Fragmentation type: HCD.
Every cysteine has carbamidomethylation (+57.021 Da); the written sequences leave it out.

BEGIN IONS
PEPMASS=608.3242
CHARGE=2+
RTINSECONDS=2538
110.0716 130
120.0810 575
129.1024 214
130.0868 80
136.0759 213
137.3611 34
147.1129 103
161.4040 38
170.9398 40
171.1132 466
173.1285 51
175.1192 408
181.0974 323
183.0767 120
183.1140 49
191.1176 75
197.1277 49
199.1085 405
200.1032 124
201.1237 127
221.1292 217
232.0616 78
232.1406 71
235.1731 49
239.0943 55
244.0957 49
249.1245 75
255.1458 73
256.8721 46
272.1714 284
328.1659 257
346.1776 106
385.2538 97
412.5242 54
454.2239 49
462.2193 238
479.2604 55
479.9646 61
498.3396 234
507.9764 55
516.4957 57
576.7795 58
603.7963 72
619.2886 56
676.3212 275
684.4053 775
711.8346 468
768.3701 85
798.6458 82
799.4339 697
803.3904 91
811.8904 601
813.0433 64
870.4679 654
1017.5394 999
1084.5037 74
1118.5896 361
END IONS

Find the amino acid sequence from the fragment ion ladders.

The precursor's neutral mass is 1214.634 Da, given m/z 608.3242 and charge 2+.

The y ladder begins at 19.018 (water plus a proton) and is read from the C-terminus:
y1 175.1192: +156.1014 = R
y2 272.1714: +97.0522 = P
y3 385.2538: +113.0824 = L/I
y4 498.3396: +113.0858 = L/I
y? 684.4053: +186.0657 = maybe W, or A + D, or E + G; order not shown
y? 799.4339: +115.0286 = D
y? 870.4679: +71.0340 = A
y? 1017.5394: +147.0715 = F
y? 1118.5896: +101.0502 = T
The whole peptide (MH+) lies 97.05 above the last y ion, matching P

We read the b series from the N-terminus, starting from a proton (1.007):
b2 199.1085: +198.1012 = maybe P + T; order not shown
b3 346.1776: +147.0691 = F

Result: PTFAD[186.0657]LLPR, incomplete where a mass is shown. L is written for L/I.

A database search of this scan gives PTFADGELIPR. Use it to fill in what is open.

The gap of 186.0657 is GE, calculated 186.064.
Its calculated mass is 1214.630 Da, and the precursor gives 1214.634.

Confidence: 99%
Matched peaks:
- 120.08: Imm-F
- 171.11: a2+
- 175.12: y1+
- 181.10: b2-H2O+
- 199.11: b2+
- 221.13: internal TF-CO
- 244.10: internal ADG
- 249.12: internal TF
- 255.15: y2-NH3+
- 272.17: y2+
- 328.17: b3-H2O+
- 346.18: b3+
- 385.25: y3+
- 498.34: y4+
- 684.41: y6+
- 799.43: y7+
- 870.47: y8+
- 1017.54: y9+
- 1118.59: y10+